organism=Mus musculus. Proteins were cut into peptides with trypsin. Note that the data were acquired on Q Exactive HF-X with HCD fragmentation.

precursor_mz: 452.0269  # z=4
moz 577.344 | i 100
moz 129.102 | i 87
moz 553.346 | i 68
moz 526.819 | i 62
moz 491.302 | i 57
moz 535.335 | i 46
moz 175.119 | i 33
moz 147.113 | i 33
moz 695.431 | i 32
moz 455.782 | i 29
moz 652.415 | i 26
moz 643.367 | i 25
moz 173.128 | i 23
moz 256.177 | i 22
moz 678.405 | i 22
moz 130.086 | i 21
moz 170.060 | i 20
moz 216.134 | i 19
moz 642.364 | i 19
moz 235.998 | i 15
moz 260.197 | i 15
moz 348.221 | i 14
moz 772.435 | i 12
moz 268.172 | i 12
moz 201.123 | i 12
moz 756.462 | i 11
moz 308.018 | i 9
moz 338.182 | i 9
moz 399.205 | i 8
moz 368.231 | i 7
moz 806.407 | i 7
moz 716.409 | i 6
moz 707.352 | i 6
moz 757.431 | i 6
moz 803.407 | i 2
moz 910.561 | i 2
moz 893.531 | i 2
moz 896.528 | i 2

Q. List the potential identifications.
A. RVPVTVTAASKPGLRPR 0.99

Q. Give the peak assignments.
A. internal VT-CO (173.128); y1 (175.119); internal VT (201.123); internal SK (216.134); b2 (256.177); b5-H2O(2+) (268.172); y6(2+) (348.221); b7-H2O(2+) (368.231); y8(2+) (455.782); y9(2+) (491.302); y10(2+) (526.819); b5-H2O (535.335); b5 (553.346); y11(2+) (577.344); b6 (652.415); y6-NH3 (678.405); y6 (695.431); y8-NH3 (893.531); y8 (910.561)

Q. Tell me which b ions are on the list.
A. b2, b5 and b6.

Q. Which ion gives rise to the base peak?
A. m/z 577.344: y11(2+), the last 11 residues (TAASKPGLRPR), charge 2+.

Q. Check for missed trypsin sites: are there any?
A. Missed after R1; count 1.